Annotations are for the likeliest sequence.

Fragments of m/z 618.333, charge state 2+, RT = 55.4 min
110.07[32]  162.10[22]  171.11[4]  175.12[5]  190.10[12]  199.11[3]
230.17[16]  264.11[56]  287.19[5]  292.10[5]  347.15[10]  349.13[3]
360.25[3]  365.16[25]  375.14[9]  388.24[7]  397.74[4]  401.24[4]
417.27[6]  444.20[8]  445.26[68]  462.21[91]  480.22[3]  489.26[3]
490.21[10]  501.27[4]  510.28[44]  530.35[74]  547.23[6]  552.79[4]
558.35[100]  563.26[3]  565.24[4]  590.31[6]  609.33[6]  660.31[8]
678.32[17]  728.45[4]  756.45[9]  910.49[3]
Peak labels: imm(H) (110.07), y(2)-H2O (171.11), int PT (199.11), cleaved tag (230.17), b(1) (287.19), int D(-h2o)GH (292.10), int D(-h2o)GHG (349.13), a(2) (360.25), b(2) (388.24), a(3) (417.27), b(3) (445.26), y(5)-H2O (462.21), y(5) (480.22), int PTD(-h2o)GH (490.21), a(4) (530.35), int PTD(-h2o)GHG (547.23), b(10)++ (552.79), b(4) (558.35), y(6)-H2O (563.26), precursor-H2O++ (609.33), y(7)-H2O (660.31), y(7) (678.32), a(6) (728.45), b(6) (756.45), b(8) (910.49)
Sequences that fit:
- (tmt)-GTGIPTD(-h2o)GHGL [0.85]
Elemental formula: C51[13C]4H87N14[15N]O17
Calculated monoisotopic mass: 1234.6509 Da
Matched intensity: 69%
Source protein: RE39339p (Pdpr, Q8MQN6)
Location: 929-939
Neutral mass: 1234.651 Da

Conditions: Organism: Drosophila melanogaster. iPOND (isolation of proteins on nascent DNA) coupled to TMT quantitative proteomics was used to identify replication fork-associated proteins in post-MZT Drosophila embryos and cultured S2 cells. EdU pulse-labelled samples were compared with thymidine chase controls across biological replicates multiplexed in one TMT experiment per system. Experimental condition: extract: iPOND streptavidin pull-down of EdU-labelled nascent chromatin; multiplexed conditions: EdU pulse and thymidine chase replicates. The proteins were cleaved with trypsin. Fragmentation | HCD.